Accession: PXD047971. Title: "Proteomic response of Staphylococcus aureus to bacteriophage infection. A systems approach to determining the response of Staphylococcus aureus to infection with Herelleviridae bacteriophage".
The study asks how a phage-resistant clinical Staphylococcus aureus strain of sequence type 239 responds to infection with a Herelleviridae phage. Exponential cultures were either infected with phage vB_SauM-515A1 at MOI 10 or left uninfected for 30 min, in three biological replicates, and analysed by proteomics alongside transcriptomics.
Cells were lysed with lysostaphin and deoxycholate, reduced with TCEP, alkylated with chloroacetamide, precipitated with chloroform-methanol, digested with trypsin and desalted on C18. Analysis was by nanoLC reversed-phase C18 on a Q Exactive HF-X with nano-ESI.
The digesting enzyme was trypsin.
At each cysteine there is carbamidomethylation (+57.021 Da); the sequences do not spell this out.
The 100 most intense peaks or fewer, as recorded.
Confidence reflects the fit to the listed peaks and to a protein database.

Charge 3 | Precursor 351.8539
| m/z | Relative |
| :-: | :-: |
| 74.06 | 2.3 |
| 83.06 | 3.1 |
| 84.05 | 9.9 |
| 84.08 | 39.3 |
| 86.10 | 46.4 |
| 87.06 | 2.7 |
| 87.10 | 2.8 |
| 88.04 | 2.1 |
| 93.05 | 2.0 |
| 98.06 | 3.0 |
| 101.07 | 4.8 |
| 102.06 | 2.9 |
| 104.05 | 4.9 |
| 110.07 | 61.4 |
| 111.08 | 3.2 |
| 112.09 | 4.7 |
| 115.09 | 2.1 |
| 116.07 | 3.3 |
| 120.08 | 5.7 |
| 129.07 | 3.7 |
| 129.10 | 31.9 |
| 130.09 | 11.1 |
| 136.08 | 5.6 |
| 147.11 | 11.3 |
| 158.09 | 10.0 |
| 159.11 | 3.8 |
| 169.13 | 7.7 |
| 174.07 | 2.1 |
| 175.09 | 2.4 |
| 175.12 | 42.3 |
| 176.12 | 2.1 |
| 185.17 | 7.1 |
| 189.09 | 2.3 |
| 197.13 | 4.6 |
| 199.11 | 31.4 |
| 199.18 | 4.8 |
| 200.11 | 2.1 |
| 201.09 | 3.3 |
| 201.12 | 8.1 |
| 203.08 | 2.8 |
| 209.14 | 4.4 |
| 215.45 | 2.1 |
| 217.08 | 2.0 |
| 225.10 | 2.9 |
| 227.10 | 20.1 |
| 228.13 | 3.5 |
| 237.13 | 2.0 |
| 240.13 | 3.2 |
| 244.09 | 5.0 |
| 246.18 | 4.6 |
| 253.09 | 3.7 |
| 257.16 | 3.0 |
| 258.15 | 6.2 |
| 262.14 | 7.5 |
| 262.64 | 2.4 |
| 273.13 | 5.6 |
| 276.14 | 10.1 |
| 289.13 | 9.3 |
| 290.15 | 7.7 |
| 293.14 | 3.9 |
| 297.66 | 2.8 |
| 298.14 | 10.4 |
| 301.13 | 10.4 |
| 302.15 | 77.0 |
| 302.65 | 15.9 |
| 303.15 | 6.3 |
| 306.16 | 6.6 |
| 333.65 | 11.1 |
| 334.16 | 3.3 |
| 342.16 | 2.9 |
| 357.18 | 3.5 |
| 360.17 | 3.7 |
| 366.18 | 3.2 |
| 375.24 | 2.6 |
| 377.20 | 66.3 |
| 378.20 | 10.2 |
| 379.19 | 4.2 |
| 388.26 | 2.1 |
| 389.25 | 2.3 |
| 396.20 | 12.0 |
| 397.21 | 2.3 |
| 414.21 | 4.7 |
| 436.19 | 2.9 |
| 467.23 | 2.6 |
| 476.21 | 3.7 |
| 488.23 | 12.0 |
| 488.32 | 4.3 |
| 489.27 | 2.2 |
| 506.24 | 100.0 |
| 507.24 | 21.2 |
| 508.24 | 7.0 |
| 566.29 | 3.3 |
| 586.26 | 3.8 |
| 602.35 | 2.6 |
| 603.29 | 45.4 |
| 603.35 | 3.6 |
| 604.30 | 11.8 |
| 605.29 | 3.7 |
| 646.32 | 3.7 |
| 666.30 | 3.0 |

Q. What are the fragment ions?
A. 147.11: y1 +K, 74.06: y1^2, 388.26: y3 +IQ, 301.13: b2 +HY, 414.21: b3 +L, 276.14: b4^2 +H, 666.30: b5 +D, 333.65: b5^2, 129.10: y1-H2O, 130.09: y1-NH3, 257.16: y2-H2O, 258.15: y2-NH3, 396.20: b3-H2O, 273.13: a2, 357.18: int. DIQ, 366.18: int. LHD, 84.05: imm(Q-NH3), 84.08: imm(K-NH3), 86.10: imm(L/I), 88.04: imm(D), 101.07: imm(Q), 110.07: imm(H), 136.08: imm(Y), 87.10: imm(L/I) M+1, 111.08: imm(H) M+1, 334.16: b5^2 M+1, 397.21: b3-H2O M+1

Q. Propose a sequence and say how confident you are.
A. HYLHDIQK
Probability: 99%
Not ruled out: nothing close

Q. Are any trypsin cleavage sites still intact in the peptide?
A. No missed cleavages.